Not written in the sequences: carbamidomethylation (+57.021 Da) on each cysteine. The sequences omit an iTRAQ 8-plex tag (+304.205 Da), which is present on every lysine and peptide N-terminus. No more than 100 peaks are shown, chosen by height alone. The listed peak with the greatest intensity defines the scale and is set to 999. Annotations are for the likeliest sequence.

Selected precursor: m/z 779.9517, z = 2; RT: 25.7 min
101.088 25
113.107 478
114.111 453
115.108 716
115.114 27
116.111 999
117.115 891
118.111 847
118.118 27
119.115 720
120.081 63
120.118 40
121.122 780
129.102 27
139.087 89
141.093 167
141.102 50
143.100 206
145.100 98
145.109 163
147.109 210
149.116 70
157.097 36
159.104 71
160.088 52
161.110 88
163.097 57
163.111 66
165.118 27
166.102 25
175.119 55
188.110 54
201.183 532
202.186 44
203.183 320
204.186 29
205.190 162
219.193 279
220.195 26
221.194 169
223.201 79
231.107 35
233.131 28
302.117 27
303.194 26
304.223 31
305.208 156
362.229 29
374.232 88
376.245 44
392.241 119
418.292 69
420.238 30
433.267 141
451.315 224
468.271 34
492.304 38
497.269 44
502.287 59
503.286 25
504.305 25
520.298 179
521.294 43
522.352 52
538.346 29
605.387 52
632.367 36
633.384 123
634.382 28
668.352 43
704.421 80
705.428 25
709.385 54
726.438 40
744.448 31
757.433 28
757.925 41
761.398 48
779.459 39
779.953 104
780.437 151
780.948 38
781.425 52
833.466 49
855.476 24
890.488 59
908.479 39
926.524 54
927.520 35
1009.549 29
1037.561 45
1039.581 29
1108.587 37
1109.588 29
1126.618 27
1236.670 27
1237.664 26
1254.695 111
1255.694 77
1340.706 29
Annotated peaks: 451.315 [y1], 522.352 [y2], 726.438 [y4], 855.476 [y5], 926.524 [y6], 392.241 [b1], 520.298 [b2], 633.384 [b3], 704.421 [b4], 833.466 [b5], 890.488 [b6], 1037.561 [b7], 1108.587 [b8], 502.287 [b2-H2O], 492.304 [a2], 605.387 [a3], 1009.549 [a7], 779.953 [p 2+], 305.208 [cleaved tag], 113.107 [reporter], 114.111 [reporter], 115.108 [reporter], 115.114 [reporter], 116.111 [reporter], 117.115 [reporter], 118.111 [reporter], 118.118 [reporter], 119.115 [reporter], 120.118 [reporter], 121.122 [reporter], 503.286 [b2-H2O isotope], 634.382 [b3 isotope], 705.428 [b4 isotope], 927.520 [y6 isotope], 1109.588 [b8 isotope]
ID: SQIAEGFAK
Confidence: confident, 99%
Modifications: only the fixed ones; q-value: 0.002; Source protein: Arsenate reductase (arsC, B0JM59); Protein's organism: Microcystis aeruginosa; Order taken from the database: none

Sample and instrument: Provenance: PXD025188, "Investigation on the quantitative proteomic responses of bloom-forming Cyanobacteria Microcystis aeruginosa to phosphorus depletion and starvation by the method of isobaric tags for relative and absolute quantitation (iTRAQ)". The sample was sourced from Microcystis aeruginosa. Recorded for this sample: strain: FACHB-905; material: cells; medium: BG-11 with varied phosphorus; time: 7 days; mixed conditions: phosphorus 5.4 mg/L (2 replicates), 0.054 mg/L (3 replicates), 0 mg/L (3 replicates); fraction: SCX fraction 8. Proteolytic enzyme: trypsin. Mass spectrometer Q Exactive HF, fragmentation HCD.